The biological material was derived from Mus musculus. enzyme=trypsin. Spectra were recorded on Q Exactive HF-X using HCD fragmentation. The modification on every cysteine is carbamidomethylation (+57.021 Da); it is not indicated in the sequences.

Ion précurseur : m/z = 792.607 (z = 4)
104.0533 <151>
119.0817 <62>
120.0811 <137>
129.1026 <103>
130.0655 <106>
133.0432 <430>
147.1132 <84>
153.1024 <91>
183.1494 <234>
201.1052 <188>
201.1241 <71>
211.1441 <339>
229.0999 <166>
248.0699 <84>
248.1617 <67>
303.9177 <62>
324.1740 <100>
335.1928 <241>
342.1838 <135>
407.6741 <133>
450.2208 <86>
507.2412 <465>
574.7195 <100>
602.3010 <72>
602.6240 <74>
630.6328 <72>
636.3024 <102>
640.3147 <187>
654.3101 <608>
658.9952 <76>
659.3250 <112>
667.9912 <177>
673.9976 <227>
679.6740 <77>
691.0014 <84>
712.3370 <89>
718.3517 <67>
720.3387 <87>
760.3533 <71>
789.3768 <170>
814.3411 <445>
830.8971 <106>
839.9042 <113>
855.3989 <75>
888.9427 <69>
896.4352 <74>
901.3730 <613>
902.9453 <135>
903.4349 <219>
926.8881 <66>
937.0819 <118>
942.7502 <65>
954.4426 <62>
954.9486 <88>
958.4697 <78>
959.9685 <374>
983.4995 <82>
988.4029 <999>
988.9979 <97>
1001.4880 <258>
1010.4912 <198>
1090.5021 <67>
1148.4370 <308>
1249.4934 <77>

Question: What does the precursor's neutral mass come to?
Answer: Neutral mass: 3166.399 Da; formula: (m/z − 1.00728) × 4.

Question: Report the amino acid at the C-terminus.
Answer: That is lysine (K).

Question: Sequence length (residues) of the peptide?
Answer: 27 residues in total.

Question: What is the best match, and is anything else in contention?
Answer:
1) LPMPYLKDELHHSGWNTCSSCFGDSTK, 99%

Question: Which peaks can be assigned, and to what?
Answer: 104.0533 (imm. M) | 120.0811 (imm. F) | 129.1026 (y1-H2O+) | 133.0432 (imm. C(cam)) | 147.1132 (y1+) | 183.1494 (a2+) | 201.1052 (internal PM-CO) | 211.1441 (b2+) | 229.0999 (internal PM) | 248.0699 (internal CS) | 248.1617 (y2+) | 324.1740 (b3-H2O+) | 335.1928 (y3+) | 342.1838 (b3+) | 407.6741 (y7++) | 450.2208 (y4+) | 507.2412 (y5+) | 574.7195 (y10++) | 602.3010 (b5+) | 636.3024 (y6-H2O+) | 640.3147 (b16+++) | 654.3101 (y6+) | 673.9976 (b17+++) | 814.3411 (y7+) | 901.3730 (y8+) | 902.9453 (b15++) | 942.7502 (y24+++) | 959.9685 (b16++) | 988.4029 (y9+) | 1001.4880 (b17-H2O++) | 1010.4912 (b17++) | 1090.5021 (b18++) | 1148.4370 (y10+) | 1249.4934 (y11+)

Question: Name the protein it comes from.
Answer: Selenium-binding protein 2 (Selenbp2, Q63836), residues 63 to 89 (other genes whose proteins hold it: 1).

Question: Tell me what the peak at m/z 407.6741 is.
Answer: Ion y7++ is the peak at m/z 407.6741: the last 7 residues (CFGDSTK), charge 2+.